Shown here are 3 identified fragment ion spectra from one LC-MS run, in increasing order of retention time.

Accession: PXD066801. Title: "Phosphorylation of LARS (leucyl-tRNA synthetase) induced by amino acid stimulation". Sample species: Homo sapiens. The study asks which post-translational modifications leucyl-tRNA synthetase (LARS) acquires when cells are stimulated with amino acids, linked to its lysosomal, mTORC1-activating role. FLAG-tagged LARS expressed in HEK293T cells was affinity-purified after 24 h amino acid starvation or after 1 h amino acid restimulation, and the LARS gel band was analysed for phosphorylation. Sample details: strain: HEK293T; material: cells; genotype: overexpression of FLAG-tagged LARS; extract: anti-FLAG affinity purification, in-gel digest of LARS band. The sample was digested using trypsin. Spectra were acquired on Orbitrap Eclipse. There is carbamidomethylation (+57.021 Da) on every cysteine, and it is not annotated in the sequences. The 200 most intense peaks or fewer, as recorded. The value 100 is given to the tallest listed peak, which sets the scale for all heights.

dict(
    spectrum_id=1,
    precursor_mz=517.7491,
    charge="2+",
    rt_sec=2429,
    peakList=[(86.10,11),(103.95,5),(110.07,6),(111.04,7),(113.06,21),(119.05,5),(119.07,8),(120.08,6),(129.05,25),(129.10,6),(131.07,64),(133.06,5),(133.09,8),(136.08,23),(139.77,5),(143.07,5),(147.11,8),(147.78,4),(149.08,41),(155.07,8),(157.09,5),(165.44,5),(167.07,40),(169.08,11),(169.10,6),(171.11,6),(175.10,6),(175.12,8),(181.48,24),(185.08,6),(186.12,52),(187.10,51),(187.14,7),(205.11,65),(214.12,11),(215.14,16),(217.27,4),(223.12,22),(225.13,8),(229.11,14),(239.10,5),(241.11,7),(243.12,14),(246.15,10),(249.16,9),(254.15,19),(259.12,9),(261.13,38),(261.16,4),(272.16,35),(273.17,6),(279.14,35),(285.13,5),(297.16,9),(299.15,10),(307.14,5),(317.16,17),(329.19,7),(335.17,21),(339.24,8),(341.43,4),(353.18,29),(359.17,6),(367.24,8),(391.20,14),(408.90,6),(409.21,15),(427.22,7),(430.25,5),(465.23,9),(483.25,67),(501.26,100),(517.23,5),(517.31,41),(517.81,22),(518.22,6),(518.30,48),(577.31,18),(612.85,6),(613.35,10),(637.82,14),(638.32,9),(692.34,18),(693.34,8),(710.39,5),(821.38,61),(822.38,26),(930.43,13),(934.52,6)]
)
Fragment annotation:
| m/z | ion |
|---|---|
| 175.12 | y1 +R |
| 329.19 | y3 +GP |
| 430.25 | y4 +T |
| 577.31 | y5 +F |
| 692.34 | y6 +D |
| 821.38 | y7 +E |
| 214.12 | b2 +NV |
| 186.12 | a2 |
| 120.08 | imm F |
| 822.38 | y7 13C |
Interpretation: NVEDFTGPR - very likely, 90%
Bonds covered: 6 of 8; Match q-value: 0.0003

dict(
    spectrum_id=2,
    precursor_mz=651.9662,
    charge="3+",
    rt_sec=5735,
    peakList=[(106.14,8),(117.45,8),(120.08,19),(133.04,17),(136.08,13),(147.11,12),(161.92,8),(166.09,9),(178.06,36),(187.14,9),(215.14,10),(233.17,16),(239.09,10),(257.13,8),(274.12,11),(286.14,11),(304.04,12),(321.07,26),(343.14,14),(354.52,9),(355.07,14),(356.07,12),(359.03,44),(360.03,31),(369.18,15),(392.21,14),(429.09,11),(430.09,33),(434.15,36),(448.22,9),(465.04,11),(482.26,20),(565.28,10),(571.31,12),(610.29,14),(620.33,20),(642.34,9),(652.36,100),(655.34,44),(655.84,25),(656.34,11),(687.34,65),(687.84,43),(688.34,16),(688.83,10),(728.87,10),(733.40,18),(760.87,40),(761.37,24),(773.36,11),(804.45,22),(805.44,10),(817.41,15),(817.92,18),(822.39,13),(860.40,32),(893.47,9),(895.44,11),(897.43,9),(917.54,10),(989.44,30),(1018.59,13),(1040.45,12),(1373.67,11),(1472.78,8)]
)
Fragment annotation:
| m/z | ion |
|---|---|
| 147.11 | y1 +K |
| 822.39 | y7 |
| 565.28 | y10++ +GLH |
| 1373.67 | y12 +PF |
| 687.34 | y12++ |
| 760.87 | y13++ +F |
| 817.41 | y14++ +L |
| 897.43 | y15++ +C |
| 321.07 | b2 +CC |
| 434.15 | b3 +L |
| 895.44 | y8-CH4SO |
| 655.34 | y12-CH4SO++ |
| 133.04 | a1 |
| 120.08 | imm F |
| 655.84 | y12-CH4SO++ 13C |
| 656.34 | y12-CH4SO++ 13C2 |
| 687.84 | y12++ 13C |
| 688.34 | y12++ 13C2 |
| 688.83 | y12++ 13C3 |
| 761.37 | y13++ 13C |
| 817.92 | y14++ 13C |
Interpretation: CCLFPFGLHCTGM(ox)PIK - very likely, 90%
Bonds covered: 7 of 15; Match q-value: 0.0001

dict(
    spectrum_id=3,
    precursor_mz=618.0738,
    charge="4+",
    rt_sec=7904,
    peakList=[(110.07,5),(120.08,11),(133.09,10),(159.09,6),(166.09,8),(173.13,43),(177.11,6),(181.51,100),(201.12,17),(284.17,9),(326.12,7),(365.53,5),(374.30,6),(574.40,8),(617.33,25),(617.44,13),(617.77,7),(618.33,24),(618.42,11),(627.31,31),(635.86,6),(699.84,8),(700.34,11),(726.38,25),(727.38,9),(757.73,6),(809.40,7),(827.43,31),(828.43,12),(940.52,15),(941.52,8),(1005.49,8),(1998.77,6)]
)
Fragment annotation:
| m/z | ion |
|---|---|
| 627.31 | y5 |
| 726.38 | y6 +V |
| 827.43 | y7 +T |
| 940.52 | y8 +L |
| 201.12 | b2 +TV |
| 699.84 | b13-H2O++ |
| 173.13 | a2 |
| 110.07 | imm H |
| 727.38 | y6 13C |
| 828.43 | y7 13C |
| 941.52 | y8 13C |
Interpretation: TVM(ox)AM(ox)GILHTIDTILTVVEDHK - very likely, 90%
Bonds covered: 5 of 21; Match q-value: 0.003